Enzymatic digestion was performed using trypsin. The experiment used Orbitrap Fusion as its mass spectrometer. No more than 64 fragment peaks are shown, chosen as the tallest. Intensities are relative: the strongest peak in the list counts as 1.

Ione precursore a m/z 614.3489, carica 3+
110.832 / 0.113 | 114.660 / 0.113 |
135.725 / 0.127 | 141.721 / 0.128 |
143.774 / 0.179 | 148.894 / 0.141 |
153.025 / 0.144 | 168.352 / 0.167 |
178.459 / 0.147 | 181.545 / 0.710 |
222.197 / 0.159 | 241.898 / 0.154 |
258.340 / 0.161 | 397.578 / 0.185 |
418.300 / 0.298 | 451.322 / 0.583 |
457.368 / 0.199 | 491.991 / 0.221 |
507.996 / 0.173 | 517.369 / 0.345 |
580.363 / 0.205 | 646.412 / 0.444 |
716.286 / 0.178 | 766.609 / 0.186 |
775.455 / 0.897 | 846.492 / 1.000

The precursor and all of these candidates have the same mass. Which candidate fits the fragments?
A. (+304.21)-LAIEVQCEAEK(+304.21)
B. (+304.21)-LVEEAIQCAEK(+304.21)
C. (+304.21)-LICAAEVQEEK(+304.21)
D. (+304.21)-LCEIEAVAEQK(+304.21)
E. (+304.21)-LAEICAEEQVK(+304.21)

(+304.21)-LVEEAIQCAEK(+304.21), option B. Matched ions (b and y): 3 for A, 7 for B, 3 for C, 2 for D and 2 for E.

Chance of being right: 99%
Matched peaks:
b1 418.300
y1 451.322
b2 517.369
y2 580.363
b3 646.412
b4 775.455
b5 846.492